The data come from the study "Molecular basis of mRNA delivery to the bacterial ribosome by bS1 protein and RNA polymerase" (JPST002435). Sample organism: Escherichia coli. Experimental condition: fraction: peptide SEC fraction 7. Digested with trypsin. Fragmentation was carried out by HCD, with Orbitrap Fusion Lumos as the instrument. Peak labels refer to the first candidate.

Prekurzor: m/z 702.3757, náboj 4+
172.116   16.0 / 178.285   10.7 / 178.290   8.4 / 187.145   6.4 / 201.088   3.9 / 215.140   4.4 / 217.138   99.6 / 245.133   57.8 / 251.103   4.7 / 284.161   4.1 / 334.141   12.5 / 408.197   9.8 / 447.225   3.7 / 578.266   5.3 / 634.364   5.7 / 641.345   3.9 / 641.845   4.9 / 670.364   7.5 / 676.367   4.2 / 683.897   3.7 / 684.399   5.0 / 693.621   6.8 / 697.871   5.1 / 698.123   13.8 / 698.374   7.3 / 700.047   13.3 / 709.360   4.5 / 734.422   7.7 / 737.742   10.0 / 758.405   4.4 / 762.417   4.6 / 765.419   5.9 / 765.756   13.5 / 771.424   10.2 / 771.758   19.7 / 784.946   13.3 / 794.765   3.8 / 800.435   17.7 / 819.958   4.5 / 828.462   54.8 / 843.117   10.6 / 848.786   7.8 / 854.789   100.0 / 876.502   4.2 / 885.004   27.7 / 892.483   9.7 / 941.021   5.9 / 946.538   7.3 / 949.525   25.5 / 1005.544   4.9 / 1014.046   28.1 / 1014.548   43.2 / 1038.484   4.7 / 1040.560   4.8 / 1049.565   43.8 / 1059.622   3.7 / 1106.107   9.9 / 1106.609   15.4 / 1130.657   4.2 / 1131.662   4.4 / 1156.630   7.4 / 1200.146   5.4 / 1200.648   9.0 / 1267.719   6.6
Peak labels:
187.15,TL-CO internal
201.09,AE internal
215.14,TL internal
217.14,a2
245.13,b2
251.10,YS internal
408.20,b3
578.27,b5-H2O
634.36,y11(2+)
641.35,y23(4+)
676.37,y18(3+)
683.90,y12(2+)
684.40,y12(2+) iso1
697.87,prec-H2O(4+)
698.12,prec-NH3(4+)
698.37,prec-NH3(4+) iso1
700.05,y19(3+)
709.36,b6
734.42,y13(2+)
737.74,y20(3+)
762.42,y6
771.42,y21(3+)
771.76,y21(3+) iso1
784.95,y14(2+)
800.44,y22(3+)
828.46,y15(2+)
854.79,y23(3+)
885.00,y16(2+)
892.48,y24(3+)
946.54,y8
949.53,y17(2+)
1014.05,y18(2+)
1014.55,y18(2+) iso1
1038.48,b9
1040.56,y19-H2O(2+)
1049.57,y19(2+)
1059.62,y9
1106.11,y20(2+)
1106.61,y20(2+) iso1
1130.66,y10
1131.66,y10 iso1
1156.63,y21(2+)
1200.15,y22(2+)
1200.65,y22(2+) iso1
1267.72,y11
Proposed peptides:
1. MIYSTLAEELSTTVHALALHTYTIK 99%
Mods: none; Elemental formula: C127H204N30O39S; Bonds covered: 18 of 24; Protein: DNA-binding transcriptional regulator BolA (bolA, P0ABE2); Location: 59-83; Residues the ladder does not order: A18-L19, H20-K25